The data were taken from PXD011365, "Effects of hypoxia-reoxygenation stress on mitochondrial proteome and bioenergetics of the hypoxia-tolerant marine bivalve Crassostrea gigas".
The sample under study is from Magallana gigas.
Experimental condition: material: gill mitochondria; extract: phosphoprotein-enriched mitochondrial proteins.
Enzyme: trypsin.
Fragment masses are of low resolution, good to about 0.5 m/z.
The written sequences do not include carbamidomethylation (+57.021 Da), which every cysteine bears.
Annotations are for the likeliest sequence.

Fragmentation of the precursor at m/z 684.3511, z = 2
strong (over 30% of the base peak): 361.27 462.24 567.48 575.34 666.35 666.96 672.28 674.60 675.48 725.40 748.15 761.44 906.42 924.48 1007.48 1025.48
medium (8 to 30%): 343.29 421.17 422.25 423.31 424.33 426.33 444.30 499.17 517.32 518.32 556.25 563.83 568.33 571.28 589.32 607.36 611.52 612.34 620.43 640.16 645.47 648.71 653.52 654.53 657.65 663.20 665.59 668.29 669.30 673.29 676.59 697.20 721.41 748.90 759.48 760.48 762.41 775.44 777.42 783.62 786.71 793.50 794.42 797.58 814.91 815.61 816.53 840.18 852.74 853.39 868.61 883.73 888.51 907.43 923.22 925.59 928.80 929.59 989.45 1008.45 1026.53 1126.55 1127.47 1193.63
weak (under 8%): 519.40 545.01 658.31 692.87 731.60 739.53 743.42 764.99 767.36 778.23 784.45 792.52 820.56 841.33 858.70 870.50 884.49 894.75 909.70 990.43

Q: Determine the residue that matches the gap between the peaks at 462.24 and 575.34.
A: It works out to 113.10, which fits leucine or isoleucine (L/I) (residue mass 113.08).

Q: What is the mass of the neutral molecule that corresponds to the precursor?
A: Applying (m/z − 1.00728) × 2 yields 1366.688 Da.

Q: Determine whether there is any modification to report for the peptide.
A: Negative.

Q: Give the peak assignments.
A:
  361.27 y3
  462.24 y4
  575.34 y5
  761.44 y6
  924.48 y7
  1025.48 y8
  1126.55 y9
  563.83 y9^2
  620.43 y10^2
  343.29 b4
  444.30 b5
  607.36 b6
  793.50 b7
  906.42 b8
  1007.48 b9
  1193.63 b11
  743.42 y6-18
  426.33 b5-18
  589.32 b6-18
  775.44 b7-18
  888.51 b8-18
  675.48 prec-18^2
  762.41 y6 iso1
  794.42 b7 iso1
  925.59 y7 iso1
  1026.53 y8 iso1
  1127.47 y9 iso1

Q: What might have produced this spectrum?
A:
1. GAITTYWLTGER 99%

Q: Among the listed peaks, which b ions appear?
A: b4, b5, b6, b7, b8, b9 and b11.

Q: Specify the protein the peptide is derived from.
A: Guanylate cyclase (CGI_10024000, K1QPS4), residues 1023 to 1034.

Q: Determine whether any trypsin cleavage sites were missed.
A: No missed sites.

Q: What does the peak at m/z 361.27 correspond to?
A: At m/z 361.27 the ion is y3, which denotes the last 3 residues (GER), charge 1+.